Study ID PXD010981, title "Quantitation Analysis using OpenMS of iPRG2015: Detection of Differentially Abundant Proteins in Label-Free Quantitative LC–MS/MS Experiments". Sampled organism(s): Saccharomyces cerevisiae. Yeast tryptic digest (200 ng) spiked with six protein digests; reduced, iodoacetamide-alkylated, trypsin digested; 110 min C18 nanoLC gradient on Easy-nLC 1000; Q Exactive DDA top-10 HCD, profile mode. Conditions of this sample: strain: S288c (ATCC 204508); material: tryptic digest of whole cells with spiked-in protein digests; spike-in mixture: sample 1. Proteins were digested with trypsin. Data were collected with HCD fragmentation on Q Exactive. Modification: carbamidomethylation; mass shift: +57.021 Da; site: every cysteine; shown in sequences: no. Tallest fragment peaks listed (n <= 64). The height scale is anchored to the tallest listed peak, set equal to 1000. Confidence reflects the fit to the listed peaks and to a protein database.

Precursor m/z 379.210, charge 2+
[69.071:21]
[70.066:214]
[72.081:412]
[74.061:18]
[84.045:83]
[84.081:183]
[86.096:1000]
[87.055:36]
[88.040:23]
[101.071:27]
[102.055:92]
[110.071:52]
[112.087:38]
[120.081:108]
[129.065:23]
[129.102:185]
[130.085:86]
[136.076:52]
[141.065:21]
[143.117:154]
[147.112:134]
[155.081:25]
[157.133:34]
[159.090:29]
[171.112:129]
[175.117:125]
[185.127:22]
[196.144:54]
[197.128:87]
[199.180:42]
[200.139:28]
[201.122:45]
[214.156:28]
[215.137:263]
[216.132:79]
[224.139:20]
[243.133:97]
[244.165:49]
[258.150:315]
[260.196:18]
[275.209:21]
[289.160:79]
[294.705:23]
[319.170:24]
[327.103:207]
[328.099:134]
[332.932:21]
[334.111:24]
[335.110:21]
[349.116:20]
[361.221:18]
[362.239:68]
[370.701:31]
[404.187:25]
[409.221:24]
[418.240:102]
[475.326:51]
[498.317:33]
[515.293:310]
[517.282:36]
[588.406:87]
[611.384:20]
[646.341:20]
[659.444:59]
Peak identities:
175.117	y1 +R
361.221	y3 +SV
418.240	y4 +G
515.293	y5 +P
258.150	y5(2+)
243.133	b2 +IE
215.137	a2
370.701	p-17(2+)
155.081	int(PG)
70.066	immonium P
72.081	immonium V
84.045	immonium E-18
86.096	immonium L/I
102.055	immonium E
112.087	immonium R-17
Candidates:
1. IEPGSVR 70%
Neutral mass: 756.405 Da
Probably co-isolated: VALISKK (2+, m/z 379.76): y1 147.112, b2 171.112, y2 275.209, y3 362.239, y4 475.326, y5 588.406, y6 659.444